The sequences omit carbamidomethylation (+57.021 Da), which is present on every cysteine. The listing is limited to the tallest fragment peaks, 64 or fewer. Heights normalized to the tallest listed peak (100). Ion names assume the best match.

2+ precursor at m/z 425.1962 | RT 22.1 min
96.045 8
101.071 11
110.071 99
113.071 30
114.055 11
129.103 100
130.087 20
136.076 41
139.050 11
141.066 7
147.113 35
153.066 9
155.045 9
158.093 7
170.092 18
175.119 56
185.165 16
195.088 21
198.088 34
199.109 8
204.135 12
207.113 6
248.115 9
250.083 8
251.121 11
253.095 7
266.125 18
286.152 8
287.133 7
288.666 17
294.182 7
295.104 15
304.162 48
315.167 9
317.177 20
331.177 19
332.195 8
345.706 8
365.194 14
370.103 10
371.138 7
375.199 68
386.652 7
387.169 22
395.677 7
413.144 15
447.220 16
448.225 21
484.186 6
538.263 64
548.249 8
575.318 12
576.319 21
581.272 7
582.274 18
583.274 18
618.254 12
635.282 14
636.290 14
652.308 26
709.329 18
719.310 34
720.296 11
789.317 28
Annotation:
175.119	y1 +R
304.162	y2 +E
375.199	y3 +A
538.263	y4 +Y
652.308	y5 +N
709.329	y6 +G
141.066	b1 +[Delta:H(2)C(2)]-N
198.088	b2 +G
158.093	y1-17
286.152	y2-18
287.133	y2-17
635.282	y5-17
295.104	b3-17
113.071	a1
170.092	a2
136.076	imm(Y)
Shortlist:
1) [Delta:H(2)C(2)]-NGNYAER, probability 0.90
Calculated monoisotopic mass: 848.3777 Da | Precursor mass error: +0.2 ppm | Bonds covered: 6 of 6 | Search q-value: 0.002 | Neutral mass: 848.378 Da | Order taken from the database: none

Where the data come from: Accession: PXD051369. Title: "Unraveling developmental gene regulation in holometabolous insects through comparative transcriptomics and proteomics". Sampled organism(s): Bombyx mori. Developmental time course of the silkworm Bombyx mori covering egg, larval, pupal and adult stages, profiled by paired proteomics and 3' RNA-seq from the same whole-animal samples. Five pooled replicates per timepoint were measured by label-free single-shot proteomics to characterise stage-specific protein dynamics and compare them with transcripts and with Drosophila melanogaster. Recorded for this sample: material: whole animal; time: pupa, day 3 post-pupation; stage: pupa. The proteins had been digested by trypsin. Acquired on Orbitrap Exploris 480 with HCD.